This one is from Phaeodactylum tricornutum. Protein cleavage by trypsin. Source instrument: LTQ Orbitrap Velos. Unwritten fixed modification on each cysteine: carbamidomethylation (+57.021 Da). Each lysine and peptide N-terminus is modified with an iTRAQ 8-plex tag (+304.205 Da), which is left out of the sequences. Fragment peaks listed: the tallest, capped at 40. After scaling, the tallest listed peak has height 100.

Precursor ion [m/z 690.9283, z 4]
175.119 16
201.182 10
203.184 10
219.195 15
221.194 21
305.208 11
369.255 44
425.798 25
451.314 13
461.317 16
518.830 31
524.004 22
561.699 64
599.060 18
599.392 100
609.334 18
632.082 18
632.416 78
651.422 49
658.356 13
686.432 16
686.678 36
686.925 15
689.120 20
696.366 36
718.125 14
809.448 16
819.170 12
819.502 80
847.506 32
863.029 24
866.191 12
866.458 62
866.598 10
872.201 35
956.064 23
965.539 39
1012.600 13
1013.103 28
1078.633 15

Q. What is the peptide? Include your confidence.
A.
* KIADKTLLVGLSSTVFR	0.99

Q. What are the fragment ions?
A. [(175.119, "y1"), (305.208, "cleaved tag"), (369.255, "b1++"), (425.798, "b2++"), (461.317, "b3++"), (518.830, "b4++"), (524.004, "b6+++"), (561.699, "b7+++"), (599.392, "b8+++"), (609.334, "y5"), (632.416, "b9+++"), (651.422, "b10+++"), (686.432, "prec-H2O++++"), (686.678, "prec-NH3++++"), (686.925, "prec-NH3++++ isotope"), (689.120, "b11+++"), (696.366, "y6"), (718.125, "b12+++"), (809.448, "y7"), (863.029, "y13++"), (866.458, "y8"), (956.064, "y15++"), (965.539, "y9"), (1012.600, "y16++"), (1013.103, "y16++ isotope"), (1078.633, "y10")]

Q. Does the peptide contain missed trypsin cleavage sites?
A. Missed cleavages: 2; C-terminal to K1 and K5.

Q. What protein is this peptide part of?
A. Calcineurin-like phosphoesterase domain-containing protein (PTTT1_LOCUS41649, A0A8J9SC46), residues 162 to 178.